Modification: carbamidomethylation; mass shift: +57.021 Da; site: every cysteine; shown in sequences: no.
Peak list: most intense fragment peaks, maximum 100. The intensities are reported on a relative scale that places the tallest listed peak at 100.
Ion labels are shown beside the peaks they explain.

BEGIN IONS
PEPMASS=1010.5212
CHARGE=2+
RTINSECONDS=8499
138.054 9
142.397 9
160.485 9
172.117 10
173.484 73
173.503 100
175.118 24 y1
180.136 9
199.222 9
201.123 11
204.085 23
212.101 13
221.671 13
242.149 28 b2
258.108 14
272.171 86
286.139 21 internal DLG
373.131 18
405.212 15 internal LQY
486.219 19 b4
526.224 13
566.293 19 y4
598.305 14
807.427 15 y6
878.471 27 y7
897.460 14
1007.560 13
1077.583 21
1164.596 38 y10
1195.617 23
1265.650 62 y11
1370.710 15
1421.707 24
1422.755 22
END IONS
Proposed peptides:
- LQEDLGVTSAQALQYLDR, 99%
Monoisotopic mass: 2019.0273 Da | Intensity explained: 32% | Backbone bonds with an ion: 8 of 17 | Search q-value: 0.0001 | Precursor neutral mass: 2019.028 Da

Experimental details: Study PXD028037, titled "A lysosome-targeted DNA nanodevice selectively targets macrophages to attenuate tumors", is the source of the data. organism=Mus musculus. Peptides were generated by digestion with trypsin. Fragment spectra were generated by HCD and measured on Orbitrap Fusion Lumos.